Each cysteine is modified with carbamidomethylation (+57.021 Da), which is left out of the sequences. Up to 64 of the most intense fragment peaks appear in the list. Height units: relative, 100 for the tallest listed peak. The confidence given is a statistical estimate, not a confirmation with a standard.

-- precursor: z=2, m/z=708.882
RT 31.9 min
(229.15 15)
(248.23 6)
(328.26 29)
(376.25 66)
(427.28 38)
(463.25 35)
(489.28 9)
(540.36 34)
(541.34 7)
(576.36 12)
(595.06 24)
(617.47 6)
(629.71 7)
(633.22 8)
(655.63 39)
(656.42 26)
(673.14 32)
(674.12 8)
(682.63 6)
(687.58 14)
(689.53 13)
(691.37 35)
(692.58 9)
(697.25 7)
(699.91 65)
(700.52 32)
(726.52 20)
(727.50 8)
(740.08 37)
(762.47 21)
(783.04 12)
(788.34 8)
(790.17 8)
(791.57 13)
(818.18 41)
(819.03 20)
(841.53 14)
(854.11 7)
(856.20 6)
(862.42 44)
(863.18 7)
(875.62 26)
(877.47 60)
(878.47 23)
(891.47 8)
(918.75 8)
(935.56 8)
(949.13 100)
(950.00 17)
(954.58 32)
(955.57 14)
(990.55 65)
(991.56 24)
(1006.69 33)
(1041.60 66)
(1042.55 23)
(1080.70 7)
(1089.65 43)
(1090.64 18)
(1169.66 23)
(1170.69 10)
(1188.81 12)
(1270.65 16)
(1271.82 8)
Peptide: DIVVLDADLSGATK
Estimated confidence: 99%
PTMs: none
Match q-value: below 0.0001
Order not shown by the fragments: D1-I2, G11-A12
Interpreted peaks:
(229.15 15) (b2)
(248.23 6) (y2)
(328.26 29) (b3)
(376.25 66) (y4)
(427.28 38) (b4)
(463.25 35) (y5)
(489.28 9) (unassigned)
(540.36 34) (b5)
(541.34 7) (b5 isotope)
(576.36 12) (y6)
(595.06 24) (y12++)
(617.47 6) (unassigned)
(629.71 7) (unassigned)
(633.22 8) (unassigned)
(655.63 39) (unassigned)
(656.42 26) (unassigned)
(673.14 32) (unassigned)
(674.12 8) (unassigned)
(682.63 6) (unassigned)
(687.58 14) (unassigned)
(689.53 13) (unassigned)
(691.37 35) (y7)
(692.58 9) (unassigned)
(697.25 7) (unassigned)
(699.91 65) (precursor-H2O++)
(700.52 32) (unassigned)
(726.52 20) (b7)
(727.50 8) (b7 isotope)
(740.08 37) (unassigned)
(762.47 21) (y8)
(783.04 12) (unassigned)
(788.34 8) (unassigned)
(790.17 8) (unassigned)
(791.57 13) (unassigned)
(818.18 41) (unassigned)
(819.03 20) (unassigned)
(841.53 14) (b8)
(854.11 7) (unassigned)
(856.20 6) (unassigned)
(862.42 44) (unassigned)
(863.18 7) (unassigned)
(875.62 26) (unassigned)
(877.47 60) (y9)
(878.47 23) (y9 isotope)
(891.47 8) (unassigned)
(918.75 8) (unassigned)
(935.56 8) (unassigned)
(949.13 100) (unassigned)
(950.00 17) (unassigned)
(954.58 32) (b9)
(955.57 14) (b9 isotope)
(990.55 65) (y10)
(991.56 24) (y10 isotope)
(1006.69 33) (unassigned)
(1041.60 66) (b10)
(1042.55 23) (b10 isotope)
(1080.70 7) (b11-H2O)
(1089.65 43) (y11)
(1090.64 18) (y11 isotope)
(1169.66 23) (b12)
(1170.69 10) (unassigned)
(1188.81 12) (y12)
(1270.65 16) (b13)
(1271.82 8) (b13 isotope)

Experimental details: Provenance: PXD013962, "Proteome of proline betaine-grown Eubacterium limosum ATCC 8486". Taxon: Eubacterium limosum. Recorded for this sample: strain: ATCC 8486; material: cells; medium: defined medium with 50 mM proline betaine; treatment: growth substrate proline betaine. Proteolytic enzyme: trypsin. Instrument for these spectra: Orbitrap Fusion. MS2 resolution: low (0.5 m/z tolerance).